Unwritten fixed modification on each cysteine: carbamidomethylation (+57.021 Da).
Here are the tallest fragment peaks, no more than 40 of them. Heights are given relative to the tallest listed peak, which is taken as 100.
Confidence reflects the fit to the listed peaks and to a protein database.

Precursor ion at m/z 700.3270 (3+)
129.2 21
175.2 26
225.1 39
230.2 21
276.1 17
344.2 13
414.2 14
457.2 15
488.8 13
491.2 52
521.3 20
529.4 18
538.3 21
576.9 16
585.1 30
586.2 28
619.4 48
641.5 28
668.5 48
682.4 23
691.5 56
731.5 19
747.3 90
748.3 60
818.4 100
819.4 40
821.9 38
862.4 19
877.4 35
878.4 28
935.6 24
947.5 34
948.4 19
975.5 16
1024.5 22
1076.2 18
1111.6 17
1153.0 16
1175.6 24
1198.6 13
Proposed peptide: KTQNIYEM[+15.9949]QEAGAQGVCR (confidence 0.99)
Modifications: oxidation on M8
Monoisotopic mass: 2097.9572 Da
Mass error: +1.0 ppm
Intensity explained: 51%
Cleavages seen: 9 of 17
Observed mass: 2097.959 Da
Residues whose order the peaks leave open: K1-T2, Q3-E7, G12-A13, G15-C17
Ions assigned: 818.4 -> y_8; 747.3 -> y_7; 491.2 -> y_4; 619.4 -> y_5; 819.4 -> y_8 M+1; 877.4 -> b_7; 947.5 -> y_9; 641.5 -> b_10^2; 175.2 -> y_1; 935.6 -> y_16^2; 1024.5 -> b_8; 230.2 -> b_2; 538.3 -> y_10^2; 948.4 -> y_9 M+1; 862.4 -> y_15-18^2; 529.4 -> y_10-18^2; 576.9 -> b_9^2

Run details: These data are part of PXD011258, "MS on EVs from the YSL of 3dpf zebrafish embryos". The specimen is from Danio rerio. Recorded for this sample: material: extracellular vesicles. Peptides were generated by digestion with trypsin. Tandem mass spectra were obtained on LTQ Orbitrap by means of HCD fragmentation. Expect fragment mass errors of up to 0.5 m/z.